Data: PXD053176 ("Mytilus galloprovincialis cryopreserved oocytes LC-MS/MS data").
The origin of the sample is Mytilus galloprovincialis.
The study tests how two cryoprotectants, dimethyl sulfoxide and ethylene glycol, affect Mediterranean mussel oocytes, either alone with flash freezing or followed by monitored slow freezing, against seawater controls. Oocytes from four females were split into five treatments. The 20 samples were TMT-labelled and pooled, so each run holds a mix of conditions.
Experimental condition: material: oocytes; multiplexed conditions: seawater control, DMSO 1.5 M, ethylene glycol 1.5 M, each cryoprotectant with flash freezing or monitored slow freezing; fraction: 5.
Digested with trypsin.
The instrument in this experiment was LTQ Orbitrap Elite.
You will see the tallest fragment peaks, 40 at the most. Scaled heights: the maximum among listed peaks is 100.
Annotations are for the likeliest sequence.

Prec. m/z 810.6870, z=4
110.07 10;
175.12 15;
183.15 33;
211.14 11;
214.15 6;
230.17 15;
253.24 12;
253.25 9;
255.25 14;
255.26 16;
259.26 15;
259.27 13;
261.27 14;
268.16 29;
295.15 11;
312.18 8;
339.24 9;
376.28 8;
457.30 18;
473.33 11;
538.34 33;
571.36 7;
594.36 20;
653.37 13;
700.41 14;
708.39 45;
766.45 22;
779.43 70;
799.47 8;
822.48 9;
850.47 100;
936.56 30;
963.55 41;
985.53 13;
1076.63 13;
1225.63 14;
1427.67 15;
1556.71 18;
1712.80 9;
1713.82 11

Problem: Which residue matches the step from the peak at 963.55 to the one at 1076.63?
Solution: The separation is 113.08, consistent with leucine or isoleucine (L/I) at residue mass 113.08.

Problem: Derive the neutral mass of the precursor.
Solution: It is 3238.719 Da, since (m/z − 1.00728) × 4 gives that value.

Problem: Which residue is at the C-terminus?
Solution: The residue is arginine (R).

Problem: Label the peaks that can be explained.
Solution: 110.07 Imm-H, 175.12 y1, 183.15 int IP-CO, 211.14 int IP, 230.17 cleaved tag, 268.16 int PIG, 295.15 y2-NH3, 312.18 y2, 457.30 b2, 538.34 y4, 594.36 b3, 653.37 y5, 708.39 b4, 766.45 y6, 779.43 b5, 822.48 a6, 850.47 b6, 936.56 y8, 963.55 b7, 1076.63 b8, 1225.63 y10, 1427.67 y12, 1556.71 y13, 1712.80 y15

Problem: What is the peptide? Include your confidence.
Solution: [+229.1629]-LNHNAALLQIPIGVESDC[+57.0215]EGIIDLIHR
Certainty: 0.99

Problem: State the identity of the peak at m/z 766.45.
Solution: Assignment for m/z 766.45: y6, i.e. the last 6 residues (IDLIHR), charge 1+.

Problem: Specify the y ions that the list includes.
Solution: y1, y2, y4, y5, y6, y8, y10, y12, y13 and y15.